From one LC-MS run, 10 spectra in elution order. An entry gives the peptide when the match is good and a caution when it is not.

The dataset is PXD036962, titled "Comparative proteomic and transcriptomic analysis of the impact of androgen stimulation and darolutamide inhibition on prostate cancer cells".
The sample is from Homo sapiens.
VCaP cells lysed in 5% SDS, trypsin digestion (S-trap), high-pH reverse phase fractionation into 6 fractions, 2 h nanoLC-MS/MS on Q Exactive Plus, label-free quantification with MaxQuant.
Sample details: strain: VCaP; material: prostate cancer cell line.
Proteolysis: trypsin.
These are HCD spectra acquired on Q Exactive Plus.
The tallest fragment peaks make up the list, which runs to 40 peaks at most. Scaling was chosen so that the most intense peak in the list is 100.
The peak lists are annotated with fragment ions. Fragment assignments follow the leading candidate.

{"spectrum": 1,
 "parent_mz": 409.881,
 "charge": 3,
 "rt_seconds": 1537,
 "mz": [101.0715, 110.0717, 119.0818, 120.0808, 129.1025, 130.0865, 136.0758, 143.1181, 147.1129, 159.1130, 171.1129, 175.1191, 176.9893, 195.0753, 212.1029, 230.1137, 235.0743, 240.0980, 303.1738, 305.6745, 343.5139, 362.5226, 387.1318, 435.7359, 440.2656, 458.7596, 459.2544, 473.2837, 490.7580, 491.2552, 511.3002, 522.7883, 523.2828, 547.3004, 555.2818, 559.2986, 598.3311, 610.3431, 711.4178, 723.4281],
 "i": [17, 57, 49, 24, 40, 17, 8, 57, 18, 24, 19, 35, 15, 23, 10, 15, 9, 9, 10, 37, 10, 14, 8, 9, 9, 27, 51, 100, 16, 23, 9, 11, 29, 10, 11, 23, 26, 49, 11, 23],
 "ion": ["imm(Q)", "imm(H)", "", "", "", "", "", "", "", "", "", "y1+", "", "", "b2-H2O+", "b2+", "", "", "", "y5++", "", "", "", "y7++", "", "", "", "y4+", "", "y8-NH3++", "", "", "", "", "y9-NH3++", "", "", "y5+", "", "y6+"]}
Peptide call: TQQM(ox)LHGLQR
Match confidence: 99%
Mods: oxidation on M4
Molecular formula: C50H86N18O16S
Calculated monoisotopic mass: 1226.6190 Da
Bond coverage: 6 of 9

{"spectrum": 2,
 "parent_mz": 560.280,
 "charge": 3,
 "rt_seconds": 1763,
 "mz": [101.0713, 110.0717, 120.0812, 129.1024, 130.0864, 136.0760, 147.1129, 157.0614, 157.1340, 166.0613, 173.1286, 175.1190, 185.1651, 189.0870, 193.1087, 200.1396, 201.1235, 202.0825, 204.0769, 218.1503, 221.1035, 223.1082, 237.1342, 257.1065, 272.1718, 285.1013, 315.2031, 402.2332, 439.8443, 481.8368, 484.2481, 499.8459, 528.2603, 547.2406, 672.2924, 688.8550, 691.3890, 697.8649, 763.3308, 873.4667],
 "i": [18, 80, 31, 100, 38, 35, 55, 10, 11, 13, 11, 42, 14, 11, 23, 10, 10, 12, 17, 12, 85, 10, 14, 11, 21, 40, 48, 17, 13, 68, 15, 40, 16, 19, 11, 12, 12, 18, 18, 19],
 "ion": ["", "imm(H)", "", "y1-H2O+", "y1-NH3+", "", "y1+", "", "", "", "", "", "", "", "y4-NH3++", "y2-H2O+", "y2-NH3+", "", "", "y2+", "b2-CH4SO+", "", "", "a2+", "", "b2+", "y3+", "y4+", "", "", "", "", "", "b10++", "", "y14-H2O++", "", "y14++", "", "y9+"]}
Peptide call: M(ox)HPSLSHSEALASPAK
Match confidence: 90%
Mods: oxidation on M1
Molecular formula: C71H115N21O24S
Calculated monoisotopic mass: 1677.8145 Da
Bond coverage: 7 of 15

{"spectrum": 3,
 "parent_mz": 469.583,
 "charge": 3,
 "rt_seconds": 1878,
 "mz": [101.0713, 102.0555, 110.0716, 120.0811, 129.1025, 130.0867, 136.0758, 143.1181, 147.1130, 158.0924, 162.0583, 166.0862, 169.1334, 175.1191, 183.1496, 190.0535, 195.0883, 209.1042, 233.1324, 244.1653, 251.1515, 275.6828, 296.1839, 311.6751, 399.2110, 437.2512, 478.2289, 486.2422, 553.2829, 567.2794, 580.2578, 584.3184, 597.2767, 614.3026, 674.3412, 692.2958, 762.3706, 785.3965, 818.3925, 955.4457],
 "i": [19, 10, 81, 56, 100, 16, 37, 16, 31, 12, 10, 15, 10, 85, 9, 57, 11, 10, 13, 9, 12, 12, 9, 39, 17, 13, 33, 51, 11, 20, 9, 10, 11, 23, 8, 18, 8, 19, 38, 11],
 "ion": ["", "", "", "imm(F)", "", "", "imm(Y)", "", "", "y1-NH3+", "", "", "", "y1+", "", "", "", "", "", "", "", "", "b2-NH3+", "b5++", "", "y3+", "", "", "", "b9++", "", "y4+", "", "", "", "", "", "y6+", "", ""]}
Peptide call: RRPPDNSFYVR
Match confidence: 99%
Mods: none
Molecular formula: C62H95N21O17
Calculated monoisotopic mass: 1405.7215 Da
Bond coverage: 5 of 10

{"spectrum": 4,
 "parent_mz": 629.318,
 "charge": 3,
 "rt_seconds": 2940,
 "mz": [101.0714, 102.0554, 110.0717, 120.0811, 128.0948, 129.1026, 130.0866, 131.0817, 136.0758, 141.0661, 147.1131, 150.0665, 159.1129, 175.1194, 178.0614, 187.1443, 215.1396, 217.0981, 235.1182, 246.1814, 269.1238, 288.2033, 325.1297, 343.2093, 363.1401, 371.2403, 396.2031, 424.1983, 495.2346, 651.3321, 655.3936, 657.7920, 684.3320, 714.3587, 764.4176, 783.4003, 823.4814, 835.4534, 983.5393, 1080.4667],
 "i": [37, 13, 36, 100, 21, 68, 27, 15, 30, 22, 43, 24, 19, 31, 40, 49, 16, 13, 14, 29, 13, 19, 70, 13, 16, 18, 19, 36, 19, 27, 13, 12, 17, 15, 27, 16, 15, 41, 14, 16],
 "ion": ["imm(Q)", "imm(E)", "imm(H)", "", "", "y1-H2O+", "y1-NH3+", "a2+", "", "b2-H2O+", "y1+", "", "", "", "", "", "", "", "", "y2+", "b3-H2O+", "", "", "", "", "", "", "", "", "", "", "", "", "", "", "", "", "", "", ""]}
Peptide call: GTQAGEIHDLKDM(ox)LDVK
Match confidence: 60%

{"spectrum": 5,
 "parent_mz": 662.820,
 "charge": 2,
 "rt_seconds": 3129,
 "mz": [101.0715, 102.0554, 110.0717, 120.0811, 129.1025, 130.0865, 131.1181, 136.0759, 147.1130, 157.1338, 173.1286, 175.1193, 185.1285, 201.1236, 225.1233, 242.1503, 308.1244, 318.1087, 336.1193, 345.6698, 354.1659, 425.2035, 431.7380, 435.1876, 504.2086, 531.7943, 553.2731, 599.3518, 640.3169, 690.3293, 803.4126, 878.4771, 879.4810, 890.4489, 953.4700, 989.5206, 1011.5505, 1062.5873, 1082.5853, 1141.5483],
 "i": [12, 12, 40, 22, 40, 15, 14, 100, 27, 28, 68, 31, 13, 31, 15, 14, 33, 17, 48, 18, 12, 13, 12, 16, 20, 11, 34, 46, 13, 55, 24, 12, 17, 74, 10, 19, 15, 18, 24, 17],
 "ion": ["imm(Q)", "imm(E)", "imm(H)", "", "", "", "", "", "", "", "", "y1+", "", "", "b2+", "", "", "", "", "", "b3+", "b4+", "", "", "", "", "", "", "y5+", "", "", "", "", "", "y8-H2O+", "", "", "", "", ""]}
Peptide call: (pyro)-QLEALM(ox)AEHQR
Match confidence: 90%
Mods: cyclisation to pyroglutamate on the N-terminus and oxidation on M6
Molecular formula: C55H89N17O19S
Calculated monoisotopic mass: 1323.6241 Da
Bond coverage: 5 of 10

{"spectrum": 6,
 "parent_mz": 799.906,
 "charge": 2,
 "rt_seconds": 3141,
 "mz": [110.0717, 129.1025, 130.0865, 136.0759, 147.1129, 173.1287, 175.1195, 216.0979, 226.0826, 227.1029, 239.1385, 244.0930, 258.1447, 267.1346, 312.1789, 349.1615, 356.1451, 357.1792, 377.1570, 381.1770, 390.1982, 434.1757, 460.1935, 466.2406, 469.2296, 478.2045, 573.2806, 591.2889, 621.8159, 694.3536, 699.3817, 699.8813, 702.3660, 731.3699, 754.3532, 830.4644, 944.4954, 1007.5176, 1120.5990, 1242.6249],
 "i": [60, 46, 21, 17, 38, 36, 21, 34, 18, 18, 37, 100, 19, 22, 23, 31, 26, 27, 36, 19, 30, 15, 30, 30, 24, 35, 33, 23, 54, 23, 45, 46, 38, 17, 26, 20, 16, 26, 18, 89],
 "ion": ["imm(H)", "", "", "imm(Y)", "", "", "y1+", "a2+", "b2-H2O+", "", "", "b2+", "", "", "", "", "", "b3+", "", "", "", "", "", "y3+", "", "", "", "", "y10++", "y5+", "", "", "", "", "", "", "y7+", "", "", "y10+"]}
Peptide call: NEIPNSHILDQYR
Match confidence: 99%
Mods: none
Molecular formula: C69H107N21O23
Calculated monoisotopic mass: 1597.7849 Da
Bond coverage: 6 of 12

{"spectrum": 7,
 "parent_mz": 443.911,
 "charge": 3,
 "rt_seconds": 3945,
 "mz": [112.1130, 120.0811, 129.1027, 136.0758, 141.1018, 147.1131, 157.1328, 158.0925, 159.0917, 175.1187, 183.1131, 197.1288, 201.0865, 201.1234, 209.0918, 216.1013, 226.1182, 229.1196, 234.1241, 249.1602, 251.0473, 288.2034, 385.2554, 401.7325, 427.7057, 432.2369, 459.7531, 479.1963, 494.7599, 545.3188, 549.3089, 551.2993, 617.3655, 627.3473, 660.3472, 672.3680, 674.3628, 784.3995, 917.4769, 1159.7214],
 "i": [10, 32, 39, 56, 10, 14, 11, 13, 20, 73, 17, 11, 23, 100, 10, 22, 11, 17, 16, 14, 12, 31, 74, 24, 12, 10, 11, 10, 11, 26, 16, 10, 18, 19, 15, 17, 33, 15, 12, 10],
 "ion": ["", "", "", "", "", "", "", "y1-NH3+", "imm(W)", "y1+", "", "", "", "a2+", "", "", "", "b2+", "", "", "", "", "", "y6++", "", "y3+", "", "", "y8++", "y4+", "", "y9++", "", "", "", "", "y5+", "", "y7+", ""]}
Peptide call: DLLADKELWAR
Match confidence: 99%
Mods: none
Molecular formula: C60H96N16O18
Calculated monoisotopic mass: 1328.7089 Da
Bond coverage: 8 of 10

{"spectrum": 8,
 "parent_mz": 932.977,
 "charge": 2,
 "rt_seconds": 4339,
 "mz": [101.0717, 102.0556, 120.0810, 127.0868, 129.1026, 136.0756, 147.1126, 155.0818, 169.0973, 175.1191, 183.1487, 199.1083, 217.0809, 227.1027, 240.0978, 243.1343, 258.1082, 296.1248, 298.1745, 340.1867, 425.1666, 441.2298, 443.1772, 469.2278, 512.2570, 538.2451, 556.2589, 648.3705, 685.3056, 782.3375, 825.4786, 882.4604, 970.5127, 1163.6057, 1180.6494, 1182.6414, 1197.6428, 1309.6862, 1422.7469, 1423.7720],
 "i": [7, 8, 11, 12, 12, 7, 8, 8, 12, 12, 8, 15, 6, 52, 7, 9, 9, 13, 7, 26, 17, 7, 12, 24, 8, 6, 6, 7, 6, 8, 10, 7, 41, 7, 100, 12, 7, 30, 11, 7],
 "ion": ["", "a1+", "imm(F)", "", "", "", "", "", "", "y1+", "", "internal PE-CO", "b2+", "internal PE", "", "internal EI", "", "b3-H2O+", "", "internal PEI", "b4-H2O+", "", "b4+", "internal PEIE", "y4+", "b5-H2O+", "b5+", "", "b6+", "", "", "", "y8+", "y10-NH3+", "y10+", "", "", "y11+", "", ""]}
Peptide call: ESPEIEPLPFTLAHER
Match confidence: 90%
Mods: none
Molecular formula: C84H129N21O27
Calculated monoisotopic mass: 1863.9367 Da
Bond coverage: 7 of 15

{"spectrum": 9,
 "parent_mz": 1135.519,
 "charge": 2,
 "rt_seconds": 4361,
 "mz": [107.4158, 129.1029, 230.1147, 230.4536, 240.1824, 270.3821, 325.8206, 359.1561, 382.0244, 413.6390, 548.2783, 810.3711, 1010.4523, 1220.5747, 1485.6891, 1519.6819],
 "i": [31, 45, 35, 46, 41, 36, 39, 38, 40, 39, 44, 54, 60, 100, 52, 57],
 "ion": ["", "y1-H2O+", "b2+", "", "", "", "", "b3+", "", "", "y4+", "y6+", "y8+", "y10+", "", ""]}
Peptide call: TQEGSAIDM(ox)TPIEADFSWQK
Match confidence: 90%
Mods: oxidation on M9
Molecular formula: C98H148N24O36S
Calculated monoisotopic mass: 2269.0209 Da
Bond coverage: 6 of 19

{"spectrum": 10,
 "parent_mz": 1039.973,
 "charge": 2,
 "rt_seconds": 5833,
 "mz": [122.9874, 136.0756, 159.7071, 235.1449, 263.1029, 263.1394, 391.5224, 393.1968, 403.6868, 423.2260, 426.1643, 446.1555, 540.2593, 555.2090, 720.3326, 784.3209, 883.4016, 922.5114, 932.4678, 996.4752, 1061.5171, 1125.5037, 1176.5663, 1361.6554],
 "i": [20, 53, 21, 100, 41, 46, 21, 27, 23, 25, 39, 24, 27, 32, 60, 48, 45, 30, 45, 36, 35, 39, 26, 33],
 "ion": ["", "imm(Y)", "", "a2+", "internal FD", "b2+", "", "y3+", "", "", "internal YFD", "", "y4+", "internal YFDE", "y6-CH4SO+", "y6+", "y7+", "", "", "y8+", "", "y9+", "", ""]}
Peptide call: VYFDETAQEIVDEFAM(ox)R
Match confidence: 90%
Mods: oxidation on M16
Molecular formula: C92H135N21O32S
Calculated monoisotopic mass: 2077.9303 Da
Bond coverage: 7 of 16